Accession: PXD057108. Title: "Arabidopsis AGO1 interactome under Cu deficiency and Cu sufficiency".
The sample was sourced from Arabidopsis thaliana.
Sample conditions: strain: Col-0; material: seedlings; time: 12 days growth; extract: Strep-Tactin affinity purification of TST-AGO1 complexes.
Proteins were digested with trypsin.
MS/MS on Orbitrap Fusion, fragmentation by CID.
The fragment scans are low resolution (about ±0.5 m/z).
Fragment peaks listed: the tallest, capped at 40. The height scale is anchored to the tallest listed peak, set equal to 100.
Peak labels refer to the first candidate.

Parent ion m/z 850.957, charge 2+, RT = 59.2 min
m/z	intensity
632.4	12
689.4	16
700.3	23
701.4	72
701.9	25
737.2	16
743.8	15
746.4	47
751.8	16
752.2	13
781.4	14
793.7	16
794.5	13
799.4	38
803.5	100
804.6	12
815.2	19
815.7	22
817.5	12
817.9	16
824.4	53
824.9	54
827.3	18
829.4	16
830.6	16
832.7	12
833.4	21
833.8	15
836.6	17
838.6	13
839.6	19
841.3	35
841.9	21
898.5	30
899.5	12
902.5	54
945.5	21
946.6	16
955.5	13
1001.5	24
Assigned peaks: 632.4 -> y5 | 689.4 -> y6 +G | 746.4 -> y7 +G | 803.5 -> y8 +G | 902.5 -> y9 +V | 1001.5 -> y10 +V | 700.3 -> b7 | 799.4 -> b8 +V | 898.5 -> b9 +V | 955.5 -> b10 +G | 781.4 -> b8-18 | 841.9 -> p-18(2+) | 804.6 -> y8 M+1 | 899.5 -> b9 M+1
Peptide candidates:
- SAIEEGIVVGGGC[Carbamidomethyl]ALLR (fairly confident, 90%)
Modifications: carbamidomethylation on C13 | Chemical formula: C72H125N21O24S | Intensity explained: 42% | Cleavages seen: 6 of 16 | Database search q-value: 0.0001